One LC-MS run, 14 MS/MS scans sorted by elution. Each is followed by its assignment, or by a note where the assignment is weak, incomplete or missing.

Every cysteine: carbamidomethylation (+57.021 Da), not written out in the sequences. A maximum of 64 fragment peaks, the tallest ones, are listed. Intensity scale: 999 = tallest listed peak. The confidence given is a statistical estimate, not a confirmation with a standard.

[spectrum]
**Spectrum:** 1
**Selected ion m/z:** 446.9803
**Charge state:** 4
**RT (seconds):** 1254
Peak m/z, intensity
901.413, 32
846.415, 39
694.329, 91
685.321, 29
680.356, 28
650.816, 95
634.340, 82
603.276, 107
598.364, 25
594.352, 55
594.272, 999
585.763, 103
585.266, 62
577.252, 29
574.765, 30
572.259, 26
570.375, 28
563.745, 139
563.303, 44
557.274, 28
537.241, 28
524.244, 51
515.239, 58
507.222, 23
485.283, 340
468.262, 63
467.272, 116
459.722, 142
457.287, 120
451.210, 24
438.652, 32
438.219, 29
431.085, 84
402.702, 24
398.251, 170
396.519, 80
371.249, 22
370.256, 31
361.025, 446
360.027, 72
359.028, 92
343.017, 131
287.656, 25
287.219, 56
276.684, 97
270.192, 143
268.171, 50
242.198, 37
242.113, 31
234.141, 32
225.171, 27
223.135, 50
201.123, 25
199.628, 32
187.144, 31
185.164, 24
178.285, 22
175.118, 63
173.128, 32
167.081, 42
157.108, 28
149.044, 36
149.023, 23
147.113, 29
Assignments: no assignments
Interpretation: unassigned

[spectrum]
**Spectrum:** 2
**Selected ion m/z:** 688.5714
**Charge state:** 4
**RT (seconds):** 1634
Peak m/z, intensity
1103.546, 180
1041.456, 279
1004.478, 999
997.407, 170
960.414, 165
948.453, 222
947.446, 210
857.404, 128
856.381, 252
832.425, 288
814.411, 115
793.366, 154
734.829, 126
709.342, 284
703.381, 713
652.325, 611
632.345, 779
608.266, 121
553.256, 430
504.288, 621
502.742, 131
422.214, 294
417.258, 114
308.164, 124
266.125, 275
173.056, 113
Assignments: 173.056 internal GD, 266.125 b2, 308.164 y4-NH3^2, 417.258 y2, 422.214 b4, 502.742 y8^2, 504.288 y3, 553.256 b5, 608.266 internal K[+114.0429]DSY, 632.345 y4, 652.325 b6, 703.381 y5, 709.342 b7, 734.829 y12^2, 814.411 y6-H2O, 832.425 y6, 856.381 b8, 947.446 y7, 948.453 y15^2, 960.414 b17^2, 1004.478 y8, 1041.456 b10, 1103.546 y9
Interpretation: HQGVMVGM[+15.9949]GQK[+114.0429]DSYVGDEAQSK[+114.0429]R
Estimated probability: 0.75

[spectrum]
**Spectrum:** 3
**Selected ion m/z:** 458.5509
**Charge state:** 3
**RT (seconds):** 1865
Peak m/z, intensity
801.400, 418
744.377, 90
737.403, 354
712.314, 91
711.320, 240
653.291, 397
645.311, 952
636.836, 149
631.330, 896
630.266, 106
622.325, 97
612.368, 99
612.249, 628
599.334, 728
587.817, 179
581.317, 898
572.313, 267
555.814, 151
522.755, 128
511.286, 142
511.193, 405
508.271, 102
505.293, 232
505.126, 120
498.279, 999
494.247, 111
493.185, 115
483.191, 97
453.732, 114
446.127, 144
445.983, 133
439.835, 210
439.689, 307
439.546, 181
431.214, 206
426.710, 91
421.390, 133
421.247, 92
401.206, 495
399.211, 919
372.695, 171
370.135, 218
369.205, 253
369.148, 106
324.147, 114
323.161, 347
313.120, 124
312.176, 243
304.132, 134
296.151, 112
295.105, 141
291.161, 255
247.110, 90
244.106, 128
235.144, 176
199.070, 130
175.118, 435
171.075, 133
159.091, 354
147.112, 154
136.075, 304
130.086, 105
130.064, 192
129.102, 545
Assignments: 159.091 W immonium, 175.118 y1, 199.070 b2-NH3, 244.106 internal GW, 247.110 internal VM[+15.9949], 291.161 y5-CH4SO^2, 304.132 internal GVM[+15.9949], 312.176 y2, 313.120 b3-NH3, 323.161 y5^2, 369.148 b4-H2O, 369.205 y7-CH4SO^2, 370.135 b4-NH3, 372.695 y6^2, 399.211 y3, 401.206 y7^2, 494.247 y8^2, 498.279 y4, 522.755 y9^2, 581.317 y5-CH4SO, 612.249 b6-H2O, 630.266 b6, 645.311 y5, 711.320 b7-H2O, 712.314 b7-NH3, 737.403 y7-CH4SO, 744.377 y6, 801.400 y7
Interpretation: QSNGWGVM[+15.9949]VSHR
Estimated probability: 0.99
Modified residues: oxidation on M8 | Elemental formula: C57H88N20O18S | Explained intensity: 55% | Backbone bonds with an ion: 9 of 11 | Termini: one end was not made by the enzyme

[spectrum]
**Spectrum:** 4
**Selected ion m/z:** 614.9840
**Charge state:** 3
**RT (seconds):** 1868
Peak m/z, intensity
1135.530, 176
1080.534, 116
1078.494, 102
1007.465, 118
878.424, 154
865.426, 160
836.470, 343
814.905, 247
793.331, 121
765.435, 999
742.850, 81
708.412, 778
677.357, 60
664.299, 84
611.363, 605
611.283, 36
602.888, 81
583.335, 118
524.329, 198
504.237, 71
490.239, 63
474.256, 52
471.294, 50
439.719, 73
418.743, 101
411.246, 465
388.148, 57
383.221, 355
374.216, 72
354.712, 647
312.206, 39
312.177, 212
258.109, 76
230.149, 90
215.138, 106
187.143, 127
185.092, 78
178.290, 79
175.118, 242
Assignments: 175.118 y1, 185.092 internal PS, 187.143 a2, 215.138 b2, 230.149 internal TK, 258.109 internal QE, 312.177 y2, 354.712 y6^2, 374.216 y7-H2O^2, 383.221 y7^2, 411.246 y3, 418.743 y8^2, 439.719 b7^2, 471.294 b4, 474.256 y9-H2O^2, 504.237 b8^2, 524.329 y4, 611.363 y5, 708.412 y6, 765.435 y7, 814.905 y14^2, 836.470 y8, 865.426 y15^2, 878.424 b7, 1007.465 b8, 1078.494 b9, 1080.534 y10, 1135.530 b10
Interpretation: ITKQEYDEAGPSIVHR
Estimated probability: 0.99
Modified residues: none | Elemental formula: C80H127N23O27 | Explained intensity: 89% | Backbone bonds with an ion: 13 of 15 | Protein match: Actin, alpha skeletal muscle (Acta1, P68134) | Termini: one end was not made by the enzyme

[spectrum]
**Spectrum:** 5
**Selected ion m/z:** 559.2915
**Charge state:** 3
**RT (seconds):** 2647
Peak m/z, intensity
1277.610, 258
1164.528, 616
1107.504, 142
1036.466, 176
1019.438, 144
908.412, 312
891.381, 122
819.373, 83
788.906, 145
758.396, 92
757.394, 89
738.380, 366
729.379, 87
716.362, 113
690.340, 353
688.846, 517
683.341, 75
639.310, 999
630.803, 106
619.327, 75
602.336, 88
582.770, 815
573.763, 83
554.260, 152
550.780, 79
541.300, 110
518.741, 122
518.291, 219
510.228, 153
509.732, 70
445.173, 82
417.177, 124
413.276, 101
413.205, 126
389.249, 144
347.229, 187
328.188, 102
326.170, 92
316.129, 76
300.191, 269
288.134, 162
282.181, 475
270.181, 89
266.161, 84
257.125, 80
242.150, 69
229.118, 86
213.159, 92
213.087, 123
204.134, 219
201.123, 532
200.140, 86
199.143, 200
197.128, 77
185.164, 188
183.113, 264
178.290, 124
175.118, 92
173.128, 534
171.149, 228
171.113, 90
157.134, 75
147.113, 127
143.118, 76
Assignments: 143.118 internal LG-CO, 147.113 y1, 171.113 internal LG, 171.149 internal VV-CO, 173.128 a2, 183.113 b2-H2O, 185.164 internal VL-CO, 199.143 internal VV, 201.123 b2, 204.134 y2, 213.159 internal VL, 242.150 internal LGA, 257.125 internal GAQ, 270.181 internal VLG, 282.181 b3-H2O, 300.191 b3, 389.249 y4, 413.276 internal TVVL, 509.732 y9-H2O^2, 510.228 y9-NH3^2, 518.291 y5, 518.741 y9^2, 554.260 y10^2, 573.763 y11-H2O^2, 582.770 y11^2, 630.803 y12-NH3^2, 639.310 y12^2, 688.846 y13^2, 690.340 y7, 729.379 y14-H2O^2, 738.380 y14^2, 788.906 y15^2, 891.381 y8-NH3, 908.412 y8, 1019.438 y9-NH3, 1036.466 y9, 1107.504 y10, 1164.528 y11, 1277.610 y12
Interpretation: VTVVLGAQW[+31.9898]GDEGKGK
Estimated probability: 0.90
Modified residues: dioxidation on W9 | Elemental formula: C73H118N20O25 | Explained intensity: 80% | Backbone bonds with an ion: 13 of 15

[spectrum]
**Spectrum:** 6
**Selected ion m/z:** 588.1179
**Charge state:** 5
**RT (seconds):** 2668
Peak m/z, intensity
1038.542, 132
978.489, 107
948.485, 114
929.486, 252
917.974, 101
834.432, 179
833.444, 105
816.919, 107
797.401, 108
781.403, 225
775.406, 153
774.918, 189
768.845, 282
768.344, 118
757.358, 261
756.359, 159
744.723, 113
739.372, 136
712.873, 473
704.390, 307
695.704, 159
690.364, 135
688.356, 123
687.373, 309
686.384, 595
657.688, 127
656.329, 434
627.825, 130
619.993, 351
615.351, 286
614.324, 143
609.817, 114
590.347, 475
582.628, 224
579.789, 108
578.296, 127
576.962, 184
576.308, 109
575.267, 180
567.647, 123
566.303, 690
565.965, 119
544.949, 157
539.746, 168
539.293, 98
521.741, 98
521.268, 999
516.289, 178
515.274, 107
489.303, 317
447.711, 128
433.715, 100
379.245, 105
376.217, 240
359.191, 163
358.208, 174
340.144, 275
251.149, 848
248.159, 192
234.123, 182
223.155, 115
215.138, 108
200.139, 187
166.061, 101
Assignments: 223.155 a2, 248.159 y2, 251.149 b2, 358.208 y3-H2O, 359.191 y3-NH3, 376.217 y3, 379.245 b3, 489.303 y4, 590.347 y5, 619.993 b14^3, 657.688 b15^3, 686.384 y6-H2O, 695.704 b16^3, 704.390 y6, 744.723 b17^3, 833.444 y7-H2O, 834.432 y7-NH3, 929.486 b14^2
Interpretation: LHKPPRVQEK[+114.0429]CQLEINFNTLQTK picked at isotope +1
Estimated probability: 0.95
Modified residues: a diglycine remnant of ubiquitin on K10 | Elemental formula: C128H211N39O38S | Explained intensity: 35% | Backbone bonds with an ion: 10 of 22 | Protein match: Alpha-actinin-3 (Actn3, O88990)

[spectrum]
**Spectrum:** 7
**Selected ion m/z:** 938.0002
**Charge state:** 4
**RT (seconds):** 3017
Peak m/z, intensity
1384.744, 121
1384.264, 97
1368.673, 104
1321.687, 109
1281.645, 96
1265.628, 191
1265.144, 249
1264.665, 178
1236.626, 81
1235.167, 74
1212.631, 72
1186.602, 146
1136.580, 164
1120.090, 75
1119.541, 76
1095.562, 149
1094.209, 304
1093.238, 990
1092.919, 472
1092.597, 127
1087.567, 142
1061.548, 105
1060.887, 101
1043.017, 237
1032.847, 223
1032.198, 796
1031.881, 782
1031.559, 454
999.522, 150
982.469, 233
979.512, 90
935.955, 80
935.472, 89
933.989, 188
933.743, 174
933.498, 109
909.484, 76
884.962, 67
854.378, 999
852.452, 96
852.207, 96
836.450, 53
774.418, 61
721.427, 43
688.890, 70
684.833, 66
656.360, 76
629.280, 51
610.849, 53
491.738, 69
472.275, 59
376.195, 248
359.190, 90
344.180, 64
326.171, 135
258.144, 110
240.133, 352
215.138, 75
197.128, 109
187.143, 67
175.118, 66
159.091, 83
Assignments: 159.091 W immonium, 175.118 y1, 187.143 a2, 197.128 b2-H2O, 215.138 b2, 240.133 internal EK-H2O, 258.144 internal EK, 326.171 b3-H2O, 344.180 b3, 376.195 y4, 472.275 b4, 491.738 y9^2, 610.849 b11^2, 656.360 b6, 684.833 y12^2, 688.890 b13^2, 774.418 b15-NH3^2, 854.378 y8, 933.498 parent-NH3^4, 933.743 parent-NH3^4 M+1, 933.989 parent-NH3^4 M+2, 935.472 y17^2, 979.512 b9, 982.469 y9, 999.522 y18^2, 1031.559 y29^3, 1043.017 y19^2, 1092.919 y31^3, 1095.562 y10, 1186.602 y22^2, 1264.665 y24^2, 1281.645 y11, 1368.673 y12
Interpretation: ITEKPSPPEKLGVTSVSKDSVSLSWLKPEHDGGSR picked at isotope +1
Estimated probability: 0.90
Modified residues: none | Elemental formula: C164H267N45O55 | Explained intensity: 50% | Backbone bonds with an ion: 17 of 34 | Protein match: Titin (Ttn, A2ASS6)

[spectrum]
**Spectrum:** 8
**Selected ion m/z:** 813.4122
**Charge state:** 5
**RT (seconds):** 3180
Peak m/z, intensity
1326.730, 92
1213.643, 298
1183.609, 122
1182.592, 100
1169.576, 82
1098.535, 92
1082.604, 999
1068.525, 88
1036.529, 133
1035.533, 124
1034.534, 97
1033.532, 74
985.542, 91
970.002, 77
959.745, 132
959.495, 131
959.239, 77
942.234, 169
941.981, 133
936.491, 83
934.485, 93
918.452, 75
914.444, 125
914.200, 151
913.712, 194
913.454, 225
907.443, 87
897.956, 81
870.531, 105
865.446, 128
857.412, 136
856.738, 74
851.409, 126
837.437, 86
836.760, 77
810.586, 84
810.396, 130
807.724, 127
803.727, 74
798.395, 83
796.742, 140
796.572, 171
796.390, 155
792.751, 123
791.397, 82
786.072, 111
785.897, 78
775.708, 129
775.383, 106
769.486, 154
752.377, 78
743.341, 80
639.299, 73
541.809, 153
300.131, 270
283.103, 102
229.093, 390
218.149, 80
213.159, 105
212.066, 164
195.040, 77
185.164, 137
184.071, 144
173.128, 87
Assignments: 212.066 b2-NH3, 218.149 y2, 229.093 b2, 283.103 b3-NH3, 300.131 b3, 541.809 y10^2, 639.299 internal PDTPEV, 769.486 y7, 870.531 y8, 985.542 y9, 1082.604 y10, 1098.535 b28^3, 1183.609 y30^3, 1213.643 y11, 1326.730 y12
Interpretation: NNAITM[+15.9949]NHHLYTEAWNKDKTTVHIMPDTPEVILAK picked at isotope +1
Estimated probability: 0.70
Close rivals: NNAITMNHHLYTEAW[+15.9949]NKDKTTVHIMPDTPEVILAK picked at isotope +1, probability 0.10

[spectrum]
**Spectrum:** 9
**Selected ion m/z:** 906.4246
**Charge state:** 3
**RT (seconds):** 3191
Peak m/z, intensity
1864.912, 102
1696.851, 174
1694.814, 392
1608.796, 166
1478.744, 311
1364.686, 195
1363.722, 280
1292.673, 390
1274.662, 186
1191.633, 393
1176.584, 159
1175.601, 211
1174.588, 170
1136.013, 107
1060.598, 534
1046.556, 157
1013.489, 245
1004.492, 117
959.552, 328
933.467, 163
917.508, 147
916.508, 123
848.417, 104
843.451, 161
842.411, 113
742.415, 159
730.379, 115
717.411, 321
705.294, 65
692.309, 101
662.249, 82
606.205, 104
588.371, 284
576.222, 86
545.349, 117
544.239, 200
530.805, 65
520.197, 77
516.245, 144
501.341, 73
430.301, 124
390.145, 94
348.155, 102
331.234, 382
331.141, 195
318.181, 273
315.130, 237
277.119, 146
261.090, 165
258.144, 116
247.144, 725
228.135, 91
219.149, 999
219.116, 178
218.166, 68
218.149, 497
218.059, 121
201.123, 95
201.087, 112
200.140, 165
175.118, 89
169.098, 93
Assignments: 200.140 y2-H2O, 201.087 internal AE, 201.123 y2-NH3, 218.059 internal CG, 218.149 y2, 219.149 a2, 247.144 b2, 258.144 internal GLS, 315.130 internal AEN, 318.181 b3, 331.141 internal CGL, 331.234 y3, 348.155 internal FAE, 430.301 y4, 501.341 y5, 530.805 y9^2, 544.239 b5-NH3, 588.371 y6, 692.309 b6, 717.411 y7, 959.552 y8, 1060.598 y9, 1191.633 y10, 1274.662 y11-H2O, 1292.673 y11, 1363.722 y12, 1478.744 y13, 1694.814 y15, 1864.912 y17
Interpretation: VFAENMCGLSEDATMTK[+114.0429]ESAVIAK picked at isotope +1
Estimated probability: 0.98
Modified residues: a diglycine remnant of ubiquitin on K17 | Elemental formula: C113H186N30O41S3 | Explained intensity: 65% | Backbone bonds with an ion: 17 of 23 | Protein match: Myosin-binding protein C, slow-type (Mybpc1, A0A571BEN1)

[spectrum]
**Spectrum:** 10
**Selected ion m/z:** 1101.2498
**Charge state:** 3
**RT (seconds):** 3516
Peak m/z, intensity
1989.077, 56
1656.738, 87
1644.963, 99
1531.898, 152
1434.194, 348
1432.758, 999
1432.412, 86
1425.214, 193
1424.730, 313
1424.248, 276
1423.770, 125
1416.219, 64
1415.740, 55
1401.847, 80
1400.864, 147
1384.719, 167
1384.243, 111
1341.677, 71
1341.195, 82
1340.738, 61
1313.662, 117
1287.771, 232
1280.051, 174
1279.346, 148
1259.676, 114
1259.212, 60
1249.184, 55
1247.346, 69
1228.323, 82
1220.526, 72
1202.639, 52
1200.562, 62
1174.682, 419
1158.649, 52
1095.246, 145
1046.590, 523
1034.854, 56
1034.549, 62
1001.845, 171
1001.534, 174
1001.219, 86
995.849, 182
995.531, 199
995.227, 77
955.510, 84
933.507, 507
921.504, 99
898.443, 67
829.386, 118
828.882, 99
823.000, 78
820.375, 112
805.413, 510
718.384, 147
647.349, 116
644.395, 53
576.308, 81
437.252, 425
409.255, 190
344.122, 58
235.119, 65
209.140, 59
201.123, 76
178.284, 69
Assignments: 201.123 b2, 235.119 internal HP, 344.122 internal NND, 409.255 a4, 437.252 b4, 576.308 y5, 644.395 y12^2, 647.349 y6, 718.384 y7, 805.413 y8, 820.375 b15-NH3^2, 823.000 y15^2, 828.882 b15^2, 829.386 b15^2 M+1, 898.443 b8, 933.507 y9, 1046.590 y10, 1095.246 parent-NH3^3, 1158.649 y21^2, 1174.682 y11, 1200.562 b11, 1287.771 y12, 1313.662 b12, 1384.243 y25^2, 1400.864 y13, 1423.770 y26-H2O^2, 1424.248 y26-NH3^2, 1432.758 y26^2, 1531.898 y14, 1644.963 y15, 1656.738 b15
Interpretation: SIVHPSYNSNTLNNDIMLIKLKSAASLNSR picked at isotope +1
Estimated probability: 0.45
Close rivals: SIVHPSYNSNTLN[+0.9840]NDIMLIKLKSAASLNSR, probability 0.25; SIVHPSYNSNTLNN[+0.9840]DIMLIKLKSAASLNSR, probability 0.20
Protein match: Serine protease 1 (PRSS1, P00760)

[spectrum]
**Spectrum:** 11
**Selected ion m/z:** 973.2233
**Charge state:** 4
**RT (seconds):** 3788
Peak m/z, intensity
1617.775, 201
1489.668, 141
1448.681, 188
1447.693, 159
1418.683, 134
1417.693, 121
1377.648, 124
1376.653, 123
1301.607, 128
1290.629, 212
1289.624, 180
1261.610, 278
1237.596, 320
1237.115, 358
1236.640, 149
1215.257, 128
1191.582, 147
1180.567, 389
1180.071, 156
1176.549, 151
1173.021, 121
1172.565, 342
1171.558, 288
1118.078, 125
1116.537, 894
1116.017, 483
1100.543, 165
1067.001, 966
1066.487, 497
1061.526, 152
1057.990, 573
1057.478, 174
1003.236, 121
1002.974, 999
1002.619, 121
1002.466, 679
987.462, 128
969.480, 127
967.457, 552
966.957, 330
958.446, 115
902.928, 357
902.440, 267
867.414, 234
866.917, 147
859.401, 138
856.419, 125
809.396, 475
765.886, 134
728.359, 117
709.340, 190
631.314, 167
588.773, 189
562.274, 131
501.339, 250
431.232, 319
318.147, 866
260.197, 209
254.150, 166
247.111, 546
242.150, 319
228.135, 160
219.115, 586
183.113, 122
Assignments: 183.113 b2-CH4SO, 219.115 a2, 228.135 internal QV, 242.150 internal LQ, 247.111 b2, 254.150 b3-CH4SO, 260.197 y2, 318.147 b3, 431.232 b4, 501.339 y4, 562.274 b5, 588.773 b10^2, 631.314 y10^2, 709.340 b12^2, 765.886 b13^2, 809.396 y14^2, 866.917 y15^2, 867.414 y15^2 M+1, 902.440 y16^2, 958.446 y17-NH3^2, 966.957 y17^2, 967.457 y17^2 M+1, 1002.466 y18^2, 1002.974 y18^2 M+1, 1057.990 y19-H2O^2, 1061.526 b9, 1067.001 y19^2, 1116.537 y20^2, 1171.558 y21-H2O^2, 1172.565 y9-H2O, 1176.549 b10, 1180.567 y21^2, 1191.582 y31^3, 1215.257 y32^3, 1237.115 y22^2, 1261.610 y10, 1289.624 b11, 1290.629 b11 M+1, 1376.653 y11, 1377.648 y11 M+1, 1417.693 b12, 1447.693 y12, 1617.775 y14
Interpretation: M[+15.9949]VALMQEKNDLQLQVQ[+0.9840]AEADGLADAEERCDQLIK
Estimated probability: 0.55
Close rivals: M[+15.9949]VALMQEKNDLQLQVQAEADGLADAEERCDQLIK picked at isotope +1, probability 0.25; M[+15.9949]VALMQEKNDLQLQ[+0.9840]VQAEADGLADAEERCDQLIK, probability 0.10
Protein match: Myosin-4 (Myh4, Q5SX39)

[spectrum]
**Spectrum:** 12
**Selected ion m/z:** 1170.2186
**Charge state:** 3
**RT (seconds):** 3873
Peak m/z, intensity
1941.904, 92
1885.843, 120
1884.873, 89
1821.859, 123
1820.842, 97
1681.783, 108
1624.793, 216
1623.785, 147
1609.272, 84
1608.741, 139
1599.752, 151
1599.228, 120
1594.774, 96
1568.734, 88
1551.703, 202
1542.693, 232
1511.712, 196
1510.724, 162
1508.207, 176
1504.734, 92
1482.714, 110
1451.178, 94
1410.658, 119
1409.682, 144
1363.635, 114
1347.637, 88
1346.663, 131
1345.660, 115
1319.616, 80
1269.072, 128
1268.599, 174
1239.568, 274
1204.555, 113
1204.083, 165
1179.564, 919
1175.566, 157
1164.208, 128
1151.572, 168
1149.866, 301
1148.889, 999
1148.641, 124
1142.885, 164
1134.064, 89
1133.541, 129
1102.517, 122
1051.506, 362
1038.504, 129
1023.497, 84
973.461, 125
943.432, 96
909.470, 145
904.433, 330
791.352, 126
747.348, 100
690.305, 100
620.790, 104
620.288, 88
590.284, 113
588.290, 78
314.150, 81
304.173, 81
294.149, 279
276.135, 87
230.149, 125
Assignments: 230.149 y2-CH4SO, 276.135 internal FQ, 294.149 y2, 304.173 b2, 588.290 y10-CH4SO^2, 590.284 b9^2, 620.288 y10^2, 620.790 y10^2 M+1, 690.305 b5, 747.348 b12-NH3^2, 791.352 b6, 904.433 b7, 909.470 y8-CH4SO, 973.461 y8, 1051.506 b8, 1102.517 y9, 1151.572 a9, 1164.208 parent-NH3^3, 1175.566 y10-CH4SO, 1179.564 b9, 1239.568 y10, 1345.660 b11-H2O, 1346.663 b11-H2O M+1, 1363.635 b11, 1409.682 y12, 1482.714 a12, 1510.724 b12, 1542.693 b27-NH3^2, 1599.228 b28-NH3^2, 1623.785 b13, 1624.793 b13 M+1, 1820.842 y17-CH4SO, 1821.859 y17-CH4SO M+1, 1884.873 y17
Interpretation: FRCPETLFQPSFIGMESAGIHETTYNSIM[+15.9949]K picked at isotope +1
Estimated probability: 0.30

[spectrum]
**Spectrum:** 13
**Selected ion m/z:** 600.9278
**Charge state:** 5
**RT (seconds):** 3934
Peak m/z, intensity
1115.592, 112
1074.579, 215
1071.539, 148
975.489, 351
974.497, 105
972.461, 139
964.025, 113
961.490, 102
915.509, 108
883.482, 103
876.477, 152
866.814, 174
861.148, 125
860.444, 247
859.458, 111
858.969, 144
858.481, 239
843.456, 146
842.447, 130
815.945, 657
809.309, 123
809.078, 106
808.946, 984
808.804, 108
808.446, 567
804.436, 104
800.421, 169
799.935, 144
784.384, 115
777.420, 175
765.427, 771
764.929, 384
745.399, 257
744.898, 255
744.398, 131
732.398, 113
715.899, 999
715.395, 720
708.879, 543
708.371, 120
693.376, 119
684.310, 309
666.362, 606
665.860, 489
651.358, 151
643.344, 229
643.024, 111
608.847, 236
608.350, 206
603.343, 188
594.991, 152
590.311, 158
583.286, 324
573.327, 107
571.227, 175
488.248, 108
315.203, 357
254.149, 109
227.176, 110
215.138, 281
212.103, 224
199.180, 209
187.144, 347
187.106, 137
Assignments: no assignments
Interpretation: no reliable match

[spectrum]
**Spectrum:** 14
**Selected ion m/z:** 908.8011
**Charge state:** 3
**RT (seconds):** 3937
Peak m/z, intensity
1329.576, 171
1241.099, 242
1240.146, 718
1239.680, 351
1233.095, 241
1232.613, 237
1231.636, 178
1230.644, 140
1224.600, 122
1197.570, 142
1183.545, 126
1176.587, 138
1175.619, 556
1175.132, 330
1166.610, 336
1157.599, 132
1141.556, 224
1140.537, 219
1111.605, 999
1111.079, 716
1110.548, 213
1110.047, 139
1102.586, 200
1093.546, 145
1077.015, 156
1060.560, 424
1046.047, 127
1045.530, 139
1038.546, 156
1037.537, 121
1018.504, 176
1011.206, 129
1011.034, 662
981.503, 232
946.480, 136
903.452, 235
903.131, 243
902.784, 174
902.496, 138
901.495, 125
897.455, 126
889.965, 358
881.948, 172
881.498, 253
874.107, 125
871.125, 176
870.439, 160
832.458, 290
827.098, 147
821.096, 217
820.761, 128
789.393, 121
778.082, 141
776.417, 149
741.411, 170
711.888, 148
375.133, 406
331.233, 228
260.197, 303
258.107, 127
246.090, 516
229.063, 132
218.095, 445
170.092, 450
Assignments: 218.095 a2, 229.063 b2-NH3, 246.090 b2, 258.107 internal EQ, 260.197 y2, 331.233 y3, 375.133 b3, 711.888 y12^2, 832.458 y14^2, 889.965 y15^2, 901.495 y8, 902.496 y8 M+1, 902.784 parent-NH3^3, 1011.034 y16^2, 1060.560 y17^2, 1102.586 y18-NH3^2, 1111.605 y10-H2O, 1140.537 b18^2, 1166.610 y19-NH3^2, 1175.132 y19^2, 1230.644 y20-H2O^2
Interpretation: NMEQTVK[+114.0429]DLQHRLDEAEQLALK picked at isotope +1
Estimated probability: 0.65
Close rivals: NMEQ[+0.9840]TVK[+114.0429]DLQHRLDEAEQLALK, probability 0.30

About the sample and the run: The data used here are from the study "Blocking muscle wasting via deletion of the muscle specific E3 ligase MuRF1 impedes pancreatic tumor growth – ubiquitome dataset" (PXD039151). Source species: Mus musculus. The peptides come from proteins digested with trypsin. Spectra were recorded on Orbitrap Fusion Lumos using HCD fragmentation.